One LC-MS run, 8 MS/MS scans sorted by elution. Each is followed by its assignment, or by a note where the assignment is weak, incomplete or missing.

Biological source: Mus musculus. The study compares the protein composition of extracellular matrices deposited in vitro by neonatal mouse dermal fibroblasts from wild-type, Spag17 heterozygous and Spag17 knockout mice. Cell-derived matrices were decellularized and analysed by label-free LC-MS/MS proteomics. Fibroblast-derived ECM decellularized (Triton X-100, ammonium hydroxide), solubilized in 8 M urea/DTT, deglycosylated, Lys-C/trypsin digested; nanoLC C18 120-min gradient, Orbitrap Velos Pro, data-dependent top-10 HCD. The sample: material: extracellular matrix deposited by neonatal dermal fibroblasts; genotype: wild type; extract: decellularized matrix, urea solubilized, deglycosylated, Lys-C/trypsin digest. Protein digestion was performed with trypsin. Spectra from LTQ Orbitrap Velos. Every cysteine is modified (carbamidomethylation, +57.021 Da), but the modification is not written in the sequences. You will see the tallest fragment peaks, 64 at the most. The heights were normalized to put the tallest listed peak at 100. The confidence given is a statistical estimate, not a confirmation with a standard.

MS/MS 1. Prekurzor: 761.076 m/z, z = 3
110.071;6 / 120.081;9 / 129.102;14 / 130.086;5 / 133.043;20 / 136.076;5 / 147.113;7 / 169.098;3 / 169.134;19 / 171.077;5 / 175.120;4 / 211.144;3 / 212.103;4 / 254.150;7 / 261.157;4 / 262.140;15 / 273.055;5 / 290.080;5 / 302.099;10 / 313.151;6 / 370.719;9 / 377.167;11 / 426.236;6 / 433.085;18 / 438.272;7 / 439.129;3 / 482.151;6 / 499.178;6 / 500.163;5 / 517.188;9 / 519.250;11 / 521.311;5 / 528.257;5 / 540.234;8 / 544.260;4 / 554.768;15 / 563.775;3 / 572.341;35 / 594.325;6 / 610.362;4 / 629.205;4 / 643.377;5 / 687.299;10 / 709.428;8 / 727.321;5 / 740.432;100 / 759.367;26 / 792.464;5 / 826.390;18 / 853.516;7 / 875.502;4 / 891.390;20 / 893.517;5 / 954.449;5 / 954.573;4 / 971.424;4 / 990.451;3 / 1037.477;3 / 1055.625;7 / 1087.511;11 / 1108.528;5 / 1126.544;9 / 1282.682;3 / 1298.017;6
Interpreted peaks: {"129.10": "y_1-H2O", "130.09": "y_1-NH3", "147.11": "y_1", "169.10": "int(PA)", "211.14": "int(PL)", "302.10": "b_3", "313.15": "int(SQP)", "370.72": "y_7²⁺", "426.24": "int(SQPL)", "438.27": "int(QPLV)", "499.18": "b_5-H2O", "500.16": "b_5-NH3", "517.19": "b_5", "572.34": "y_5", "594.33": "int(PAPTNL)", "643.38": "y_6", "727.32": "b_7", "740.43": "y_7", "826.39": "b_8", "853.52": "y_8", "954.45": "b_9", "954.57": "y_9", "1037.48": "b_10-H2O", "1055.63": "y_10", "1108.53": "b_11-H2O", "1126.54": "b_11"}
Possible peptides:
1. N[Deamidated]GESQPLVQTAVTTIPAPTNLK via the M+1 peak 0.90

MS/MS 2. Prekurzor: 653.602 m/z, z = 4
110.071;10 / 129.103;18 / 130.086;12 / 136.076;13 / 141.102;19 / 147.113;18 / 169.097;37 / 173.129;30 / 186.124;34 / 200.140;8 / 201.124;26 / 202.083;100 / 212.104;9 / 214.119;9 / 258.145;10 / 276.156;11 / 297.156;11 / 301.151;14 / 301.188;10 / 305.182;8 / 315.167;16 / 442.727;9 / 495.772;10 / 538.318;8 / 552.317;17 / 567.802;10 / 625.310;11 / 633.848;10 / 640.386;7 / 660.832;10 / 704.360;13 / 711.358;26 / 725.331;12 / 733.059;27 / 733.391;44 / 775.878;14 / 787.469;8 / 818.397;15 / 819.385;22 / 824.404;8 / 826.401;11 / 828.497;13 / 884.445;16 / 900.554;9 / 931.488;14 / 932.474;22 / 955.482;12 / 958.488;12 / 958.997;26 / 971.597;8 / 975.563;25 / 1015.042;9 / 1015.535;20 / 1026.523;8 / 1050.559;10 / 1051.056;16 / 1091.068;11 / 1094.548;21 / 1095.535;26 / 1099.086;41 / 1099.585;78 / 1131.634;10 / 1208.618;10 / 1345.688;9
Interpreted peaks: {"110.07": "immonium H", "129.10": "y_1-H2O", "130.09": "y_1-NH3", "136.08": "immonium Y", "141.10": "int(PA-CO)", "147.11": "y_1", "169.10": "int(PA)", "173.13": "a_2", "186.12": "int(NV-CO)", "201.12": "b_2", "202.08": "int(SN)", "214.12": "int(NV)", "258.15": "y_2-H2O", "276.16": "y_2", "297.16": "b_3-H2O", "301.15": "int(SNV)", "315.17": "b_3", "704.36": "y_6", "733.39": "y_19³⁺", "819.39": "y_7", "932.47": "y_8", "959.00": "y_16²⁺", "1015.54": "y_17²⁺", "1051.06": "y_18²⁺", "1091.07": "y_19-NH3²⁺", "1095.54": "y_9", "1099.59": "y_19²⁺", "1208.62": "y_10", "1345.69": "y_11"}
Possible peptides:
1. ISNVPAISNKLEHLYLN[Deamidated]NNSIEK 0.90

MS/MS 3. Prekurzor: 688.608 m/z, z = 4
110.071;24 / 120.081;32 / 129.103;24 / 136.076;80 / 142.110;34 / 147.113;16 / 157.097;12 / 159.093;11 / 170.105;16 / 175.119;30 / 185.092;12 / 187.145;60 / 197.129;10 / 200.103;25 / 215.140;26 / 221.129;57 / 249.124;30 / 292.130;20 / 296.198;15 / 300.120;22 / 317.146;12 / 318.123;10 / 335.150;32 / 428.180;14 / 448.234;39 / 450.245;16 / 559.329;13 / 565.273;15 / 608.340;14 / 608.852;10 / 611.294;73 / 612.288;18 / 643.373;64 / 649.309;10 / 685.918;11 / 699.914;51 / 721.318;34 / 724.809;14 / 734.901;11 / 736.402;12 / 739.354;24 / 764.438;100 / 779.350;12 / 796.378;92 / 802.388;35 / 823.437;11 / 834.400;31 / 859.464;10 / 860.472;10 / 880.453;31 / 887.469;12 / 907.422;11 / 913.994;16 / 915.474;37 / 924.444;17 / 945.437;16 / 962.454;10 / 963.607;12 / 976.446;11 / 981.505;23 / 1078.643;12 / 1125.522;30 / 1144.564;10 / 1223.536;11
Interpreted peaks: {"110.07": "immonium H", "136.08": "immonium Y", "157.10": "int(PS-CO)", "175.12": "y_1", "185.09": "int(PS)", "200.10": "b_2", "292.13": "int(QY)", "300.12": "int(PSD)", "318.12": "y_2-NH3", "335.15": "y_2", "428.18": "int(PSDQ)", "448.23": "y_3", "450.25": "b_4", "559.33": "b_10²⁺", "565.27": "b_5", "611.29": "y_4", "643.37": "b_12²⁺", "699.91": "b_13²⁺", "739.35": "y_5", "764.44": "b_14²⁺", "779.35": "y_6-NH3", "796.38": "y_6", "913.99": "b_17²⁺", "924.44": "y_7"}
Possible peptides:
1. AQIHN[Deamidated]GILRLPAIEPSDQGQYLCR via the M+1 peak 0.90

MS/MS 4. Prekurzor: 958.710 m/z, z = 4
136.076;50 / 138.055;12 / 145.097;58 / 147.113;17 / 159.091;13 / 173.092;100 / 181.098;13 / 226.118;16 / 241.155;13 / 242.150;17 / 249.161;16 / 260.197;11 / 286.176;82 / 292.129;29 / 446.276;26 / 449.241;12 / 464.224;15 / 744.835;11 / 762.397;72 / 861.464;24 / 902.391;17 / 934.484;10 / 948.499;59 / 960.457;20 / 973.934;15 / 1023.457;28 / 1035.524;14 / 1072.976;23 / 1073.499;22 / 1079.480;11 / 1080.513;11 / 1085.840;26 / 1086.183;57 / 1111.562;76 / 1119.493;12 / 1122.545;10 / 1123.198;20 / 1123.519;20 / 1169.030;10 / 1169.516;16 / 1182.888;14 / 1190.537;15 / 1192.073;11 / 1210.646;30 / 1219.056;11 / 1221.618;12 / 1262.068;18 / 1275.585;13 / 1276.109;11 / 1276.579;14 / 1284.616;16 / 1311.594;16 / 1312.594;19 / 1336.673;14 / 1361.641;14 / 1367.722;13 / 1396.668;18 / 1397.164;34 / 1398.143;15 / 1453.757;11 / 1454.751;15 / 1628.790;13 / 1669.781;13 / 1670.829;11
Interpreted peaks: {"136.08": "immonium Y", "145.10": "a_2", "147.11": "y_1", "159.09": "immonium W", "173.09": "b_2", "226.12": "int(QP)", "260.20": "y_2", "286.18": "b_3", "292.13": "int(YQ)", "446.28": "y_3", "449.24": "b_4", "464.22": "int(PQTH)", "762.40": "y_6", "861.46": "y_7", "948.50": "y_8", "1023.46": "b_18-H2O²⁺", "1073.50": "b_19-NH3²⁺", "1085.84": "y_29³⁺", "1086.18": "y_29³⁺ isotope", "1111.56": "y_9", "1123.52": "b_20-H2O²⁺", "1182.89": "y_31³⁺", "1192.07": "y_21²⁺", "1210.65": "y_10", "1219.06": "y_22-NH3²⁺", "1262.07": "b_23²⁺", "1276.11": "y_23²⁺", "1311.59": "b_24²⁺", "1361.64": "b_12-NH3", "1396.67": "y_25²⁺", "1397.16": "y_25²⁺ isotope", "1453.76": "y_13", "1454.75": "y_13 isotope"}
Possible peptides:
1. TAIYQPQTHP[Oxidation]QPAPYGHCVTDSGVVYSVGMQWLK 0.50
2. TAIYQP[Oxidation]QTHPQPAPYGHCVTDSGVVYSVGMQWLK 0.15
3. something unlisted 0.35
The doubt is over which residue is modified.

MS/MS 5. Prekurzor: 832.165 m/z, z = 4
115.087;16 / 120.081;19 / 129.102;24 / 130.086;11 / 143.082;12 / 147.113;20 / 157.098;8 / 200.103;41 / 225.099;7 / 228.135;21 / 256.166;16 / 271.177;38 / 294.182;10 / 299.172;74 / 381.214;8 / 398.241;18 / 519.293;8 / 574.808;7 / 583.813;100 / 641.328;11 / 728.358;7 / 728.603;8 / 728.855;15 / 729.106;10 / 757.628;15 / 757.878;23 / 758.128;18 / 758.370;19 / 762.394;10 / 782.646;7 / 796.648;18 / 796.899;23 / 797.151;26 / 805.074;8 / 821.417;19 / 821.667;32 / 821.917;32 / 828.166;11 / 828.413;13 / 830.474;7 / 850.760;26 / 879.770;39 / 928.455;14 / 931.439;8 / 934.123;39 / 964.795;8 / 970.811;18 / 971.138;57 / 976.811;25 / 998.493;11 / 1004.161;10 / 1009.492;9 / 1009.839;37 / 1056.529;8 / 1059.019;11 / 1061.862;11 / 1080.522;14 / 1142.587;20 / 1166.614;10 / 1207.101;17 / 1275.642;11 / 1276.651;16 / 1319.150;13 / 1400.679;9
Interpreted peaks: {"115.09": "a_1", "120.08": "immonium F", "129.10": "y_1-H2O", "130.09": "y_1-NH3", "143.08": "b_1", "147.11": "y_1", "157.10": "int(GV)", "200.10": "b_2", "225.10": "int(SH)", "228.14": "int(VQ)", "256.17": "int(GVV)", "271.18": "a_3", "294.18": "y_2", "299.17": "b_3", "381.21": "y_3", "398.24": "b_4", "519.29": "y_9²⁺", "574.81": "y_10-H2O²⁺", "583.81": "y_10²⁺", "641.33": "y_11²⁺", "757.63": "y_26⁴⁺", "757.88": "y_26⁴⁺ isotope", "758.13": "y_26⁴⁺ 2nd isotope", "796.65": "y_28⁴⁺", "796.90": "y_28⁴⁺ isotope", "797.15": "y_28⁴⁺ 2nd isotope", "805.07": "y_21³⁺", "850.76": "y_22³⁺", "879.77": "y_23³⁺", "934.12": "y_24³⁺", "976.81": "y_25³⁺", "1009.84": "y_26³⁺", "1061.86": "y_28³⁺", "1080.52": "b_19²⁺", "1142.59": "y_20²⁺", "1166.61": "y_10", "1207.10": "y_21²⁺", "1275.64": "y_22²⁺", "1319.15": "y_23²⁺", "1400.68": "y_24²⁺"}
Possible peptides:
1. [Carbamyl]-VGVVQYSHEGTFEAIRLDDERVNSLSSFK 0.85
2. something unlisted 0.15

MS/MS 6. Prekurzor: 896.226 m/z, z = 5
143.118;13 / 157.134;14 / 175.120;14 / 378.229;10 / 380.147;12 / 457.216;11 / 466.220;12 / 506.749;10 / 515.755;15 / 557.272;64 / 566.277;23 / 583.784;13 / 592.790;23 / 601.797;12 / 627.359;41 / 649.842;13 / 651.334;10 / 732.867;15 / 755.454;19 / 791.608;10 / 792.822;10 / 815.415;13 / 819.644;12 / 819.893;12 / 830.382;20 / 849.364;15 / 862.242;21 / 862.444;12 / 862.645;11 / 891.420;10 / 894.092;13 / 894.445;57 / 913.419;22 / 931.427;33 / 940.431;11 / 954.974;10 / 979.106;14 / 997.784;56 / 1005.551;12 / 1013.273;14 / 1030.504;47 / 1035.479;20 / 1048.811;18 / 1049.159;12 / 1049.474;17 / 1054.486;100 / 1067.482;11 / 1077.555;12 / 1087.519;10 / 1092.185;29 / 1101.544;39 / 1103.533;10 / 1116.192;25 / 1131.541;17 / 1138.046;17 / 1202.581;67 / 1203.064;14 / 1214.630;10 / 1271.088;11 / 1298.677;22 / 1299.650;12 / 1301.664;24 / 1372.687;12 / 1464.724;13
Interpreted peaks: {"157.13": "a_2", "175.12": "y_1", "378.23": "y_6²⁺", "457.22": "b_8-H2O²⁺", "466.22": "b_8²⁺", "506.75": "b_9-H2O²⁺", "515.76": "b_9²⁺", "557.27": "b_10-H2O²⁺", "566.28": "b_10²⁺", "592.79": "b_11-H2O²⁺", "601.80": "b_11²⁺", "627.36": "y_5", "651.33": "y_11²⁺", "732.87": "y_12²⁺", "755.45": "y_6", "830.38": "b_7", "913.42": "b_8-H2O", "931.43": "b_8", "940.43": "y_23³⁺", "997.78": "y_25³⁺", "1030.50": "b_9", "1035.48": "y_26³⁺", "1054.49": "y_27³⁺", "1087.52": "y_18²⁺", "1092.19": "y_28³⁺", "1101.54": "y_9", "1131.54": "b_10", "1138.05": "y_19²⁺", "1202.58": "b_11", "1214.63": "y_10", "1271.09": "y_21²⁺", "1301.66": "y_11", "1372.69": "b_13", "1464.72": "y_12"}
Possible peptides:
1. ALCDRDVTVTAIGIGDMFHETHESENLYSIACDKPQQVR via the M+1 peak 0.85
2. something unlisted 0.15

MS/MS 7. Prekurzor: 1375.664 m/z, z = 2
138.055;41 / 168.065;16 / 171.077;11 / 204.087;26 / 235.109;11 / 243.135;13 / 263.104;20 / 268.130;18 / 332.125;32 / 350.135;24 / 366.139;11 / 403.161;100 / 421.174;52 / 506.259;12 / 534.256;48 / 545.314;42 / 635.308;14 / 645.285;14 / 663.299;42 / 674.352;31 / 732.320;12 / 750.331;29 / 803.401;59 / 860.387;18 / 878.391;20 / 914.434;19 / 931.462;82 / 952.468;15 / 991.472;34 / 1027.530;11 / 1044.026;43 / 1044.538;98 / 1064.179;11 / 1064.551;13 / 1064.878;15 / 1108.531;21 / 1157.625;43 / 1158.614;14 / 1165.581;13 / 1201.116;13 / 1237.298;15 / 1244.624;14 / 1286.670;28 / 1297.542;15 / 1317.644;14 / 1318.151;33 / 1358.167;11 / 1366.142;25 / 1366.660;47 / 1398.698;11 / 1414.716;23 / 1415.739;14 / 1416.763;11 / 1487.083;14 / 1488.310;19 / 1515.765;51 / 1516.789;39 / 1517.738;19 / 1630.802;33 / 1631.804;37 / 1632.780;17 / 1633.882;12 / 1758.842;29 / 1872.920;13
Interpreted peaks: {"235.11": "a_2", "243.14": "int(LE)", "263.10": "b_2", "332.13": "b_3-H2O", "350.14": "b_3", "403.16": "b_4-H2O", "421.17": "b_4", "506.26": "a_5", "534.26": "b_5", "545.31": "y_4", "635.31": "a_6", "645.29": "b_6-H2O", "663.30": "b_6", "674.35": "y_5", "732.32": "b_7-H2O", "750.33": "b_7", "803.40": "y_6", "860.39": "b_8-H2O", "878.39": "b_8", "914.43": "y_7-NH3", "931.46": "y_7", "991.47": "b_9", "1027.53": "y_8-NH3", "1044.03": "y_17²⁺", "1044.54": "y_8", "1108.53": "y_18²⁺", "1157.63": "y_9", "1286.67": "y_10", "1317.64": "y_22²⁺", "1318.15": "y_22²⁺ isotope", "1366.14": "prec-H2O²⁺", "1366.66": "prec-NH3²⁺", "1414.72": "y_11", "1515.77": "y_12", "1630.80": "y_13", "1631.80": "y_13 isotope", "1758.84": "y_14"}
Possible peptides:
1. DFSALESQLQDTQELLQEENRQK via the M+1 peak 0.55
2. DFSALESQLQ[Deamidated]DTQELLQEENRQK 0.35
A deamidated peptide is hard to tell from a heavier isotope of the unmodified one.

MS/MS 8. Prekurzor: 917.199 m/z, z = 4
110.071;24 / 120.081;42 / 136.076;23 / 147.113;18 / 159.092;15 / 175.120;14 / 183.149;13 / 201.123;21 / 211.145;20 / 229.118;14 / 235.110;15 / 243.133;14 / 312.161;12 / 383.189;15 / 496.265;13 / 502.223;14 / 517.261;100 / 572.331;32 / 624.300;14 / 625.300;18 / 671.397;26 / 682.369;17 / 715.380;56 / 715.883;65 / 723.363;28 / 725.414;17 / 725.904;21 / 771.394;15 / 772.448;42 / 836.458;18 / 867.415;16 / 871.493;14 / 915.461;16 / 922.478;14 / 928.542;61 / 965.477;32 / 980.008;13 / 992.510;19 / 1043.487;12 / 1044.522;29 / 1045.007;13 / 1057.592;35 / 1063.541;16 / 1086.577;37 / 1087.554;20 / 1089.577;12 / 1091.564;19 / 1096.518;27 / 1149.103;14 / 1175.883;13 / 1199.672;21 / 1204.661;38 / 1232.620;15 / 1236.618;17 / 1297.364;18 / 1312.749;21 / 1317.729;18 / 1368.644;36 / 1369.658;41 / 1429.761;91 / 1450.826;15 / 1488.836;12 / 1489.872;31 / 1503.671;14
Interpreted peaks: {"110.07": "immonium H", "120.08": "immonium F", "175.12": "y_1", "183.15": "int(PL-CO)", "201.12": "int(VT)", "211.15": "int(PL)", "243.13": "int(LE)", "572.33": "y_4", "624.30": "b_6", "671.40": "y_5", "715.38": "y_13²⁺", "715.88": "y_13²⁺ isotope", "723.36": "b_7", "771.39": "y_14-NH3²⁺", "772.45": "y_6", "836.46": "b_8", "922.48": "y_17²⁺", "928.54": "y_8", "965.48": "b_9", "1044.52": "y_19²⁺", "1057.59": "y_9", "1096.52": "b_10", "1204.66": "y_10", "1368.64": "b_13", "1369.66": "b_13 isotope", "1429.76": "y_13"}
Possible peptides:
1. GMNALHVLEMSANPLEN[Deamidated]N[Deamidated]GIEPGAFEGVTVFHIR 0.60
2. GMNALHVLEMSANPLENN[Deamidated]GIEPGAFEGVTVFHIR via the M+1 peak 0.20
3. something unlisted 0.20
A deamidated peptide is hard to tell from a heavier isotope of the unmodified one.